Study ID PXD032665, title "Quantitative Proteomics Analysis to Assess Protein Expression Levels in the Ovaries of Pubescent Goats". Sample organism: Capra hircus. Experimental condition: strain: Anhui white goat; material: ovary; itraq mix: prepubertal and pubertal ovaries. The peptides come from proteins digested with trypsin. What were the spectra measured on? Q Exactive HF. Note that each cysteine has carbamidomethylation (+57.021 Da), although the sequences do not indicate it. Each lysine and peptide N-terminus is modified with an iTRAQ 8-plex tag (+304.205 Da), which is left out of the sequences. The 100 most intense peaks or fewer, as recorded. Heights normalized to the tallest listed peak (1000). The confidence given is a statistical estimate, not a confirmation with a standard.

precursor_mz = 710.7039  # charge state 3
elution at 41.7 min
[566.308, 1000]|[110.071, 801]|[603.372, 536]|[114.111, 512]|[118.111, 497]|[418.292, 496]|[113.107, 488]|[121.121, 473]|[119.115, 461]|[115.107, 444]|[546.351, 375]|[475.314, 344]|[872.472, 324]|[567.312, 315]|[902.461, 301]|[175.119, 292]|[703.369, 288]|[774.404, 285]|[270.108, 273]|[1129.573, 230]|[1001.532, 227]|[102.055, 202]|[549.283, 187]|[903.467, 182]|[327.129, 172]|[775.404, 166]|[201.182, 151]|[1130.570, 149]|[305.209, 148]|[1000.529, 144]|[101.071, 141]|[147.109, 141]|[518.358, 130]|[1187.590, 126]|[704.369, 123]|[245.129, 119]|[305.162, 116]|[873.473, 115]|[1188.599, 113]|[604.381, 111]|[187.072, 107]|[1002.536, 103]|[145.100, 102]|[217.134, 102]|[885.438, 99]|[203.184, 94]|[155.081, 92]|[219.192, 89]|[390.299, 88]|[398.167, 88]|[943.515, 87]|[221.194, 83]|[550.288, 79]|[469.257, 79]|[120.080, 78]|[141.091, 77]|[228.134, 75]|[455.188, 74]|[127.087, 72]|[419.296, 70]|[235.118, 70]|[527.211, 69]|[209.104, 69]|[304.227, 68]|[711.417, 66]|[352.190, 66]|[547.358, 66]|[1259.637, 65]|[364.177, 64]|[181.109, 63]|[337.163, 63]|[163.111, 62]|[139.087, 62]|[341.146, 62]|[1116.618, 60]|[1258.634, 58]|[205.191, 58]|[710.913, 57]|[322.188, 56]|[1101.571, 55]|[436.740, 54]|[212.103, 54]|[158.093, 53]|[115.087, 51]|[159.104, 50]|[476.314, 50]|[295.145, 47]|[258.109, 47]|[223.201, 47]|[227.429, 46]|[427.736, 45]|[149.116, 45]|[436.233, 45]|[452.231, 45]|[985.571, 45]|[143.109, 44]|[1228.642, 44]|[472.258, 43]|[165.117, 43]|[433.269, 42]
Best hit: LGAGPGDAGEVQAHPFFR
Match confidence: confident
Modified residues: only the fixed ones | Molecular formula: C89[13C]7H144N27[15N]O27 | Explained intensity: 86% | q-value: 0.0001 | Protein: Ribosomal protein S6 kinase (S6K1, D1MGL7) | Residues: 336-353 | Protein's organism: Capra hircus | Measured neutral mass: 2129.090 Da | Residues whose order the peaks leave open: P5-D7
Identified fragments: 101.071 immonium Q, 102.055 immonium E, 110.071 immonium H, 113.107 reporter ion, 114.111 reporter ion, 115.107 reporter ion, 118.111 reporter ion, 119.115 reporter ion, 121.121 reporter ion, 127.087 int. GP-CO, 155.081 int. GP, 158.093 y1-NH3, 175.119 y1, 181.109 int. AH-CO, 187.072 int. DA, 209.104 int. AH, 212.103 int. GPG, 217.134 int. PF-CO, 228.134 int. VQ, 235.118 int. HP, 245.129 int. PF, 258.109 int. AGE, 270.108 int. PGD, 295.145 int. FF, 305.162 y2-NH3, 322.188 y2, 327.129 int. GPGD, 337.163 int. QAH, 341.146 int. PGDA, 352.190 y5 2+, 390.299 a1, 398.167 int. PGDAG, 418.292 b1, 419.296 b1 13C, 436.233 int. VQAH, 452.231 y3-NH3, 469.257 y3, 475.314 b2, 476.314 b2 13C, 518.358 a3, 527.211 int. PGDAGE, 546.351 b3, 547.358 b3 13C, 549.283 y4-NH3, 550.288 y4-NH3 13C, 566.308 y4, 567.312 y4 13C, 603.372 b4, 604.381 b4 13C, 703.369 y5, 704.369 y5 13C, 774.404 y6, 775.404 y6 13C, 872.472 b7, 873.473 b7 13C, 885.438 y7-NH3, 902.461 y7, 903.467 y7 13C, 943.515 b8, 1000.529 b9, 1001.532 y8, 1002.536 y8 13C, 1129.573 b10, 1130.570 b10 13C, 1187.590 y10, 1188.599 y10 13C, 1228.642 b11, 1258.634 y11, 1259.637 y11 13C